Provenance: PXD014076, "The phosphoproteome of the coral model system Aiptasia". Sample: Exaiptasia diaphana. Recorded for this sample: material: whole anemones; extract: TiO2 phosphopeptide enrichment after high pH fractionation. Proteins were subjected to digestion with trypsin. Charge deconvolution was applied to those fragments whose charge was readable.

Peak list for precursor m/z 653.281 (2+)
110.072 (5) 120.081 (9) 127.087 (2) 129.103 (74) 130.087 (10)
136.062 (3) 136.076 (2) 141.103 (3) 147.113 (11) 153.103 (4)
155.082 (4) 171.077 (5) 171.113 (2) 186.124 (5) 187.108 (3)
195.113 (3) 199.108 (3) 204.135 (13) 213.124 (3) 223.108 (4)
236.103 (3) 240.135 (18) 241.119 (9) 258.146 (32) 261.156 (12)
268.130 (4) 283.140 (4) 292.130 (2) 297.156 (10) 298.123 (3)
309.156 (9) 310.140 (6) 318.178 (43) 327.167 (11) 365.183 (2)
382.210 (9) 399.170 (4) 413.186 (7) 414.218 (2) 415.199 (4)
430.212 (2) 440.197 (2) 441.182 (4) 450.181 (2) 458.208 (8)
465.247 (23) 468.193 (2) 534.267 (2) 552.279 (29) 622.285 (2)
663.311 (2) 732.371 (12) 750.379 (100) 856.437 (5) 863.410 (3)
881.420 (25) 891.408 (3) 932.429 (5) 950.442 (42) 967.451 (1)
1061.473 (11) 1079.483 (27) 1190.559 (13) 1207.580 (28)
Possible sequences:
* KES[Phospho]MPTSFGGGK - 0.99
Chemical formula: C52H85N14O21PS
Theoretical neutral mass: 1304.5472 Da
Matched intensity: 76%
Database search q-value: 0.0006
From protein: C2 domain-containing protein (A0A913XBU8)
Residues: 181-192
Species: Exaiptasia diaphana
Order not shown by the fragments: K1-E2
Peak assignments: 147.113 y1, 204.135 y2, 261.156 y3, 318.178 y4, 465.247 y5, 552.279 y6, 327.167 y7++, 750.379 y8, 881.420 y9, 258.146 b2, 129.103 y1-H2O, 130.087 y1-NH3, 186.124 y2-H2O, 187.108 y2-NH3, 534.267 y6-H2O, 268.130 y6-NH3++, 732.371 y8-H2O, 863.410 y9-H2O, 950.442 y10-H3PO4, 1079.483 y11-H3PO4, 240.135 b2-H2O, 241.119 b2-NH3, 458.208 b4-H3PO4, 1061.473 b11-H3PO4, 171.113 internal PT-CO, 199.108 internal PT, 292.130 internal SFG, 120.081 imm F